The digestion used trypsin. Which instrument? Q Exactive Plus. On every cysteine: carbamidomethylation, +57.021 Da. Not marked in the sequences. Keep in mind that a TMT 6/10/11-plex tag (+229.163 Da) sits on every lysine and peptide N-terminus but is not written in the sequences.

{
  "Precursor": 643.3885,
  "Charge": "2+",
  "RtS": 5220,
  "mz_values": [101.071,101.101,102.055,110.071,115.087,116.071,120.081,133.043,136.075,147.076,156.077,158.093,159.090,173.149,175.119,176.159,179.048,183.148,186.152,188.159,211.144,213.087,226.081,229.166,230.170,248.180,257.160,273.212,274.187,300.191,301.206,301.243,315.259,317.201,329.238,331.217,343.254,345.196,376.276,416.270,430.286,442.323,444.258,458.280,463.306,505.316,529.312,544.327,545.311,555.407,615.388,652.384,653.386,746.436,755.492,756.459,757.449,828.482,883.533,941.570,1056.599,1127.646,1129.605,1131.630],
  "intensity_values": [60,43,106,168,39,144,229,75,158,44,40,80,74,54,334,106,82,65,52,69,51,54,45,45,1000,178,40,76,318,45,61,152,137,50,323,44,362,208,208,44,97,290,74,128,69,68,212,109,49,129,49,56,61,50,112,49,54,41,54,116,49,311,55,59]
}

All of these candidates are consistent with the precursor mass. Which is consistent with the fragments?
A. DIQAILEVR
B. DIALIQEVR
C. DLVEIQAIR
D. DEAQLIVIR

B, peptide DIALIQEVR. Series b and y, matched ions: 7 for A, 10 for B, 5 for C and 3 for D.

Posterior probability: 0.99
Peak annotations: 101.071 [imm. Q]; 102.055 [imm. E]; 158.093 [y1-NH3]; 175.119 [y1]; 230.170 [tag ion]; 257.160 [y2-NH3]; 274.187 [y2]; 317.201 [a1]; 345.196 [b1]; 430.286 [a2]; 458.280 [b2]; 529.312 [b3]; 755.492 [b5]; 757.449 [y6]; 828.482 [y7]; 883.533 [b6]; 941.570 [y8]